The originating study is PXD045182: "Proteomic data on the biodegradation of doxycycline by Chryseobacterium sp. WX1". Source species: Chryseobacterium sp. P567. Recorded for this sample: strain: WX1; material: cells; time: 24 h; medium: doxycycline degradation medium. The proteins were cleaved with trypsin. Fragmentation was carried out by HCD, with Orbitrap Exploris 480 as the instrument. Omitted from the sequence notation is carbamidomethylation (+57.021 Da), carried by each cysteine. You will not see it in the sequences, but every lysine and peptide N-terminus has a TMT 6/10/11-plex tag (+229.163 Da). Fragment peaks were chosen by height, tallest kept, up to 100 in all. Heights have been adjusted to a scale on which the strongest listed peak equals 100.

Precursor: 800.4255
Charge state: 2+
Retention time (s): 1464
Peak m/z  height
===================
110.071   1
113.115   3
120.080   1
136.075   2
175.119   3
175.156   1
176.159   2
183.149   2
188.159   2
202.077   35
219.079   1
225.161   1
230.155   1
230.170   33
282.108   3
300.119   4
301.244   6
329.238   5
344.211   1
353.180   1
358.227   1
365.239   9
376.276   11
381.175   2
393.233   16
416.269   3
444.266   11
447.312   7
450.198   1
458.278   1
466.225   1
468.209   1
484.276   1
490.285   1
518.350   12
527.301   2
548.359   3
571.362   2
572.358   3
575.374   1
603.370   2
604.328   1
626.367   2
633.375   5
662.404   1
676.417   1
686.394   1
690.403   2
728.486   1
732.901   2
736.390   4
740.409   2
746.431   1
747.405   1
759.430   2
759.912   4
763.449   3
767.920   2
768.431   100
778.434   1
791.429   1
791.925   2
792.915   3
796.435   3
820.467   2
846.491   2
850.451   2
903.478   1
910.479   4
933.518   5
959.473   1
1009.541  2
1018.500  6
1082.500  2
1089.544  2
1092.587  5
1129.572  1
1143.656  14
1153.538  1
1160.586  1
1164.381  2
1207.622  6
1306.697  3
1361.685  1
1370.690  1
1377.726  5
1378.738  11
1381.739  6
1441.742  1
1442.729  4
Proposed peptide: VDM[Oxidation]VNYDAAK (99%)
PTMs: oxidation on M3
Theoretical neutral mass: 1598.8380 Da
Matched intensity: 29%
Backbone bonds with an ion: 9 of 9
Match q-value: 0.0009
From protein: histidine kinase (EU348_01795, A0A411DHV0)
Observed mass: 1598.836 Da
Residues whose order the peaks leave open: none
Assignments:
230.170	whole tag
518.350	y3
444.266	b2
376.276	y1
447.312	y2
1018.500	b7-CH4SO
301.244	a1
329.238	b1
1092.587	y8-CH4SO
633.375	y4
910.479	y6
796.435	y5
416.269	a2
1089.544	b8-CH4SO
136.075	imm(Y)
1082.500	b7
740.409	b5-CH4SO
527.301	b3-CH4SO
1009.541	y7
626.367	b4-CH4SO
778.434	y5-H2O
1153.538	b8
903.478	b6-CH4SO